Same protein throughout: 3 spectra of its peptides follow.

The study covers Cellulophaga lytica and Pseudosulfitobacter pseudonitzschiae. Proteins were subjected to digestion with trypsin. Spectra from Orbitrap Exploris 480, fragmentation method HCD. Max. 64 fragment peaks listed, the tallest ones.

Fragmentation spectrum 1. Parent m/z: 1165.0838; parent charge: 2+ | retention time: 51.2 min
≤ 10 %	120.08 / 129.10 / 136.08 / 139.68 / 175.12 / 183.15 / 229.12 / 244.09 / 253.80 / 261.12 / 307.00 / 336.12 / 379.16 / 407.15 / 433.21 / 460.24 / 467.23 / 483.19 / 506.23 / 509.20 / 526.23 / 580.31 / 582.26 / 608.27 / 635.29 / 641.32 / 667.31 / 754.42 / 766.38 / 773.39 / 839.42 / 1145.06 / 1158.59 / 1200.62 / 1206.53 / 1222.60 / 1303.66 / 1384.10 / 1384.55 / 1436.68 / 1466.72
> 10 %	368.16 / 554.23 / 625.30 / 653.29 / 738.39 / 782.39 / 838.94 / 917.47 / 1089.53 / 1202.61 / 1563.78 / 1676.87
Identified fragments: 120.08 is Imm-F; 136.08 is Imm-Y; 175.12 is y1; 244.09 is b3; 368.16 is GYF internal; 379.16 is a4; 407.15 is b4; 467.23 is GYFV internal; 483.19 is DGYF internal; 526.23 is a5; 554.23 is b5; 625.30 is a6; 635.29 is b6-H2O; 641.32 is y5; 653.29 is b6; 754.42 is y6; 766.38 is b7; 773.39 is y13-H2O^2; 782.39 is y13^2; 838.94 is y14^2; 917.47 is y7; 1089.53 is y9; 1202.61 is y10; 1222.60 is b11-H2O; 1303.66 is y11; 1466.72 is y12; 1563.78 is y13; 1676.87 is y14
Sequence: ADGYFVLPYTIGDYLSHEIR
Chance of being right: 99%

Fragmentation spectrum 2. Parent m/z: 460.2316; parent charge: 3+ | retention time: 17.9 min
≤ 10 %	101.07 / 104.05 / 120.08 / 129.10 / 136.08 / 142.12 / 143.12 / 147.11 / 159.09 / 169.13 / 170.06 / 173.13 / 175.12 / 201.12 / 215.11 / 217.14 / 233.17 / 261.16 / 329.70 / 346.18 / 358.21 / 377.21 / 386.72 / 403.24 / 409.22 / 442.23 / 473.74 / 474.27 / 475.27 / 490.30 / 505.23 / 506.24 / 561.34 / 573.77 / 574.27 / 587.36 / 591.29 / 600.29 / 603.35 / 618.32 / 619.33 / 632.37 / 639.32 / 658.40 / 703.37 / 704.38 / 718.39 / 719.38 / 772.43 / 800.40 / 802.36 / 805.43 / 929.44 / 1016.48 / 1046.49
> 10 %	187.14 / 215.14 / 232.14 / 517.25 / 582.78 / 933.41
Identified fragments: 104.05 is Imm-M; 173.13 is SL-CO internal; 175.12 is y1; 187.14 is a2; 201.12 is SL internal; 215.11 is y2-NH3; 215.14 is b2; 232.14 is y2; 409.22 is y7^2; 473.74 is y8^2; 517.25 is y9^2; 573.77 is y10-H2O^2; 582.78 is y10^2; 600.29 is y5-NH3; 639.32 is y11^2; 800.40 is y7-NH3; 929.44 is y8-NH3; 1016.48 is y9-NH3
Sequence: TLMSESLRNDGR
Chance of being right: 99%

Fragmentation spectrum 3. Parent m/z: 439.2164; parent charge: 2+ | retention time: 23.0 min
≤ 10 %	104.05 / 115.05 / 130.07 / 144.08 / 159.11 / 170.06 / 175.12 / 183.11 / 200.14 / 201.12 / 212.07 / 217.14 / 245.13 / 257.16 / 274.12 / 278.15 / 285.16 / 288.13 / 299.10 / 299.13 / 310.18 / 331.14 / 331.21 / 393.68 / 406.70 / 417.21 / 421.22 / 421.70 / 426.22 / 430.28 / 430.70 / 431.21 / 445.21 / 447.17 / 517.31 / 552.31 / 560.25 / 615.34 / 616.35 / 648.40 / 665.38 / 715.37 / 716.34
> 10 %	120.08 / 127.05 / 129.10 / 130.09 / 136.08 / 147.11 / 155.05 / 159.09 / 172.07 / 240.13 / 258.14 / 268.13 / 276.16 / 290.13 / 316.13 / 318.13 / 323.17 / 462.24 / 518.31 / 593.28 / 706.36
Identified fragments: 104.05 is Imm-M; 129.10 is y1-H2O; 130.09 is y1-NH3; 144.08 is a2; 147.11 is y1; 155.05 is b2-NH3; 159.09 is Imm-W; 172.07 is b2; 217.14 is IM-CO internal; 245.13 is IM internal; 257.16 is a3; 258.14 is y2-H2O; 268.13 is b3-NH3; 276.16 is y2; 285.16 is b3; 288.13 is y4-H2O^2; 290.13 is MW-CO internal; 316.13 is WE internal; 318.13 is MW internal; 430.70 is prec-NH3^2; 431.21 is IMW internal; 445.21 is y3-NH3; 447.17 is MWE internal; 462.24 is y3; 560.25 is IMWE internal; 593.28 is y4; 706.36 is y5
Sequence: GNIMWEK
Chance of being right: 99%

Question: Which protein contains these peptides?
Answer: succinate dehydrogenase (Celly_1407, F0RHX0, Cellulophaga lytica).

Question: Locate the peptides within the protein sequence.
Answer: TLMSESLRNDGR (282-293), ADGYFVLPYTIGDYLSHEIR (475-494), GNIMWEK (536-542).

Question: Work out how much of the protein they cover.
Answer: The sequence coverage is 39 of 671 residues, equal to 6%.